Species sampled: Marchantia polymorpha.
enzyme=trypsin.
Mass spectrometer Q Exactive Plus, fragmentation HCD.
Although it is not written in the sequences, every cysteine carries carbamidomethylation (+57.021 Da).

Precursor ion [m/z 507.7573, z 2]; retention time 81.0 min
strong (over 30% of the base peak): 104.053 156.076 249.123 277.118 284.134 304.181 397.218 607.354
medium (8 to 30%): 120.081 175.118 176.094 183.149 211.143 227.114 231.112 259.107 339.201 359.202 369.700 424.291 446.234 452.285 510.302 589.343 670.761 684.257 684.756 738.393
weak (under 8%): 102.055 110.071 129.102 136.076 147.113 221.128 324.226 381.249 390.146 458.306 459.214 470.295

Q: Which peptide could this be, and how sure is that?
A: EFMPLLGAH
How sure: 0.99

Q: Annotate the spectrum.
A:
102.055 → a1
104.053 → imm M
110.071 → imm H
120.081 → imm F
156.076 → y1
183.149 → int. PL-CO
211.143 → int. PL
227.114 → y2
249.123 → a2
259.107 → b2-H2O
277.118 → b2
284.134 → y3
304.181 → y6++
324.226 → int. PLL
369.700 → y7++
381.249 → int. PLLG
390.146 → b3-H2O
397.218 → y4
452.285 → int. PLLGA
510.302 → y5
607.354 → y6
738.393 → y7